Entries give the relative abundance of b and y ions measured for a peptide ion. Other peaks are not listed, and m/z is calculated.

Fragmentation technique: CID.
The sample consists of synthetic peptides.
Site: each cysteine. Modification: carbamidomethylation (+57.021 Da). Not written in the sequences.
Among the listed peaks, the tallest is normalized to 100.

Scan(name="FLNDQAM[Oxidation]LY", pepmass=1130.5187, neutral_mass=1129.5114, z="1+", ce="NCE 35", peakList=[(375.2027,2,"b3"),(442.2006,3,"y3"),(490.2296,4,"b4"),(513.2377,3,"y4"),(618.2882,12,"b5"),(641.2963,10,"y5"),(689.3253,20,"b6"),(756.3232,10,"y6"),(836.3607,30,"b7"),(870.3662,24,"y7"),(949.4448,100,"b8"),(983.4503,2,"y8")])

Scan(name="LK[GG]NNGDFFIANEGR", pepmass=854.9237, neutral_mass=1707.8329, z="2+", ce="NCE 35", peakList=[(356.2292,16,"b2"),(361.1830,10,"y3"),(452.2196,2,"b7++"),(470.2722,11,"b3"),(475.2259,29,"y4"),(546.2631,100,"y5"),(584.3151,7,"b4"),(641.3365,4,"b5"),(659.3471,50,"y6"),(739.3572,7,"b12++"),(756.3635,20,"b6"),(767.8679,1,"b13++"),(798.3817,50,"y13++"),(806.4155,39,"y7"),(903.4319,13,"b7"),(953.4839,41,"y8"),(1050.5004,19,"b8"),(1068.5109,9,"y9"),(1125.5323,25,"y10"),(1163.5844,40,"b9"),(1234.6215,15,"b10"),(1239.5753,20,"y11"),(1348.6644,6,"b11"),(1353.6182,64,"y12"),(1477.7070,7,"b12"),(1534.7285,2,"b13")])

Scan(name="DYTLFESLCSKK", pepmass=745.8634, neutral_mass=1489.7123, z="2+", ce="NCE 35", peakList=[(275.2078,3,"y2"),(279.0975,8,"b2"),(361.6969,1,"y6++"),(362.2398,39,"y3"),(380.1452,18,"b3"),(426.2182,2,"y7++"),(493.2293,5,"b4"),(499.7524,10,"y8++"),(522.2704,19,"y4"),(556.2944,22,"y9++"),(606.8183,53,"y10++"),(635.3545,11,"y5"),(640.2977,9,"b5"),(672.8107,7,"b11++"),(688.3500,60,"y11++"),(722.3865,45,"y6"),(769.3403,4,"b6"),(851.4291,59,"y7"),(856.3723,3,"b7"),(969.4564,4,"b8"),(998.4976,100,"y8"),(1111.5817,28,"y9"),(1129.4871,2,"b9"),(1212.6293,13,"y10"),(1216.5190,1,"b10"),(1344.6140,3,"b11")])